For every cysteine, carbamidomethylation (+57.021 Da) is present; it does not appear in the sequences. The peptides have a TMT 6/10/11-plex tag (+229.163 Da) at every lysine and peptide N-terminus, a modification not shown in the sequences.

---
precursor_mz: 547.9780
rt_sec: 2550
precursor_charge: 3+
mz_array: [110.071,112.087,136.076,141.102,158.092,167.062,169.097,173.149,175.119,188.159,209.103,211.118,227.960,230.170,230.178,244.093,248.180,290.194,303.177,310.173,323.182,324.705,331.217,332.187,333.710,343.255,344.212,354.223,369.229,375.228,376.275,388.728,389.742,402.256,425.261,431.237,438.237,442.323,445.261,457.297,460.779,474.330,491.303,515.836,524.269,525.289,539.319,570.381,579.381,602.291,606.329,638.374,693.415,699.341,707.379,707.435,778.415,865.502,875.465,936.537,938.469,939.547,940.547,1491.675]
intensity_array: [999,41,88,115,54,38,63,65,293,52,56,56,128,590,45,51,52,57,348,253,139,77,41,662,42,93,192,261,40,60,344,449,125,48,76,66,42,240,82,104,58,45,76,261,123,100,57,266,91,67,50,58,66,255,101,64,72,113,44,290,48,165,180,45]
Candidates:
1. IVHSTPATDDK (prob. 99%)
Calculated monoisotopic mass: 1640.9139 Da; Explained intensity: 32%; Backbone bonds with an ion: 10 of 10; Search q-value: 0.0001; Organism: Drosophila melanogaster; Precursor neutral mass: 1640.912 Da
Identified fragments: 110.071 H immonium, 230.170 whole tag, 290.194 b3(2+), 324.705 b4-H2O(2+), 333.710 b4(2+), 343.255 b1, 375.228 b5-H2O(2+), 376.275 y1, 438.237 y6(2+), 442.323 b2, 491.303 y2, 579.381 b3, 606.329 y3, 707.379 y4, 778.415 y5, 875.465 y6

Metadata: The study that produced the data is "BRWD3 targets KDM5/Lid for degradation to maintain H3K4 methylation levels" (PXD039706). The sample was obtained from Drosophila melanogaster. Sample details: material: embryos; time: 18-24 h after egg laying; extract: anti-HA immunoprecipitation; mixed conditions: BRWD3-HA IP and Oregon-R control IP, 3 replicates each. Digested with trypsin. Note that the data were acquired on Orbitrap Fusion with HCD fragmentation.